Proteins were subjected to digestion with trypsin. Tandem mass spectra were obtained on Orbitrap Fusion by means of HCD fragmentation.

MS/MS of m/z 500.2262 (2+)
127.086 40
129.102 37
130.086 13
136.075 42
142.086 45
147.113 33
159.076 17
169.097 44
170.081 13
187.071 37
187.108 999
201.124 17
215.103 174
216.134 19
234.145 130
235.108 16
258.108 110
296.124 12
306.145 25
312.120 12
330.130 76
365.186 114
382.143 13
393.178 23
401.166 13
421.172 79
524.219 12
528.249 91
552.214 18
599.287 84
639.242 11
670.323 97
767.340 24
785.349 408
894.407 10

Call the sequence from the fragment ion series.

Precursor (2+) at m/z 500.2262: neutral mass 998.438 Da.

Take water plus a proton (19.018) as the start and read the y series from the C-terminus:
y1 147.113: +128.095 = K
y2 234.145: +87.032 = S
y3 365.186: +131.041 = M
y4 528.249: +163.063 = Y
y5 599.287: +71.038 = A
y6 670.323: +71.036 = A
y7 785.349: +115.026 = D
Step from the final y ion to the whole peptide (MH+): 214.10 = a gap, perhaps D + V

Reading the b ions from the N-terminus, with a proton (1.007) as the start:
b2 215.103: +214.096 = a gap, perhaps D + V
b3 330.130: +115.027 = D
b4 401.166: +71.036 = A

The steps fix [gap 214.096]DAAYMSK, where a mass stands for residues that they leave open.

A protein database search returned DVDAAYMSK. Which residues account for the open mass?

Gap 214.096 -> DV (214.095)
Peptide mass: 998.438 Da (calculated).

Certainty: 0.99
Peaks accounted for: 129.102 is y1-18 | 130.086 is y1-17 | 136.075 is Y immonium | 147.113 is y1 | 159.076 is DA-28 internal | 187.071 is DA internal | 187.108 is a2 | 215.103 is b2 | 216.134 is y2-18 | 234.145 is y2 | 235.108 is AY internal | 258.108 is DAA internal | 306.145 is AAY internal | 312.120 is b3-18 | 330.130 is b3 | 365.186 is y3 | 382.143 is YMS internal | 393.178 is y7^2 | 401.166 is b4 | 421.172 is DAAY internal | 528.249 is y4 | 599.287 is y5 | 670.323 is y6 | 767.340 is y7-18 | 785.349 is y7